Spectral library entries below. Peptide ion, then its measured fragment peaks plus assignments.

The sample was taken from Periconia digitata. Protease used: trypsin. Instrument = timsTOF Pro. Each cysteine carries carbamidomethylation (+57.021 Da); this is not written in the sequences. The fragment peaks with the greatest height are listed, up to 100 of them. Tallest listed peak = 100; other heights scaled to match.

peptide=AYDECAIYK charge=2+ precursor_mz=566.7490
1132.48 Th / 5 p
1114.49 Th / 1
1088.43 Th / 2
1061.45 Th / 16 y8
1043.42 Th / 3
959.42 Th / 2
908.37 Th / 1
904.45 Th / 1
898.39 Th / 100 y7
880.38 Th / 5 y7-H2O
786.37 Th / 1
783.36 Th / 22 y6
765.35 Th / 3
752.29 Th / 3
734.27 Th / 1
710.24 Th / 1 b6
654.32 Th / 13 y5
639.20 Th / 3 b5
589.22 Th / 6
513.74 Th / 1
494.30 Th / 2 y4
476.14 Th / 7 internal-DECA
423.26 Th / 2 y3
405.11 Th / 1 internal-DEC
385.13 Th / 2
350.13 Th / 4 b3
310.17 Th / 4 y2
279.10 Th / 1 internal-YD
207.11 Th / 3 a2
Estimated probability: 0.99

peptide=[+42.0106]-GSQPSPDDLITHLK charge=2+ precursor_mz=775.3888
1556.71 Th / 3
1549.78 Th / 100 p
1536.66 Th / 2
1532.75 Th / 12
1514.72 Th / 4
1487.65 Th / 2
1415.70 Th / 4
1378.56 Th / 2
1346.70 Th / 11 y12-NH3
1322.67 Th / 2
1235.66 Th / 81 y11
1219.28 Th / 1
1217.65 Th / 6 y11-H2O
1203.58 Th / 1
1149.59 Th / 2
1138.60 Th / 5 y10
1124.53 Th / 1
1051.58 Th / 14 y9
1012.47 Th / 1
979.48 Th / 3
954.53 Th / 1 y8
952.55 Th / 2
950.45 Th / 1
940.40 Th / 2
905.47 Th / 3
866.38 Th / 24
848.37 Th / 1
839.50 Th / 3 y7
828.34 Th / 1
810.29 Th / 1
773.02 Th / 1
766.39 Th / 3 p-H2O++
757.36 Th / 1
753.34 Th / 2
751.34 Th / 1
748.36 Th / 2
742.89 Th / 1
717.86 Th / 1
701.47 Th / 1
698.28 Th / 1
687.32 Th / 5
683.36 Th / 1
636.79 Th / 1 b12-H2O++
625.28 Th / 1 internal-PSPDDL
620.35 Th / 1
619.34 Th / 3
611.38 Th / 1 y5
593.22 Th / 5
574.79 Th / 1
574.22 Th / 4
546.24 Th / 3
526.28 Th / 2 y9++
498.31 Th / 4 y4
461.15 Th / 5
444.23 Th / 1
397.17 Th / 1 internal-PSPD
296.08 Th / 1
Estimated probability: 0.99